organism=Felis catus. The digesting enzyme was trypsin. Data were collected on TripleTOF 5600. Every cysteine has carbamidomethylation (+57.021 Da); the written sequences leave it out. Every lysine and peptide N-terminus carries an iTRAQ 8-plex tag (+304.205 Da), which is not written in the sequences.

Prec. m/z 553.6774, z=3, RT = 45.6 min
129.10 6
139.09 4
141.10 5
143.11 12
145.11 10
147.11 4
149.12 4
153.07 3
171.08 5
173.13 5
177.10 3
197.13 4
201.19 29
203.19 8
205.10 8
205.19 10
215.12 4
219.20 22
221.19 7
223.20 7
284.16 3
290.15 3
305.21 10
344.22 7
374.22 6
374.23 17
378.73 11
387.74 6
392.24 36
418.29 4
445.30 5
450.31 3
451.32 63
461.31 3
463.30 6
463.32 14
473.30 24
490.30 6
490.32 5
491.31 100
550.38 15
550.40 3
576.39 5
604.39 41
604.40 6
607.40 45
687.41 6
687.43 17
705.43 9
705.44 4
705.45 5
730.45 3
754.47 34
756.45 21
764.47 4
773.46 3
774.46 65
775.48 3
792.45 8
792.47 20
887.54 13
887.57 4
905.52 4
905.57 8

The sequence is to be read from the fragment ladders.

The precursor has m/z 553.6774 and charge 3+, which gives a neutral mass of 1658.010 Da.

y-ion ladder, read starting at the C-terminus, from H2O plus a proton (19.018):
y1 451.32: +432.30 = K(+304.21)
y2 550.38: +99.06 = V
y3 607.40: +57.02 = G
y4 754.47: +147.07 = F
The whole peptide (MH+) lies 904.55 above the last y ion, matching a gap that this step does not resolve

Series: b; read from: N-terminus; start: a proton (1.007):
b1 392.24: +391.23 = S with the terminal +304.21
b2 491.31: +99.07 = V
b3 604.40: +113.09 = L/I
b4 705.44: +101.04 = T
b5 792.47: +87.03 = S
b6 905.57: +113.10 = L/I

The peptide assignment is SVITSIFGVK, for which the calculated mass is 1658.023 Da. The ladders do not distinguish L from I.

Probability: 0.99
Assigned peaks:
y(1)	451.32
y(2)	550.38
y(3)	607.40
y(4)	754.47
b(1)	392.24
b(2)	491.31
b(3)	604.40
b(4)	705.44
b(5)	792.47
b(6)	905.57
b(2)-H2O	473.30
b(4)-H2O	687.43
b(5)-H2O	774.46
b(6)-H2O	887.54
a(2)	463.32
whole tag	305.21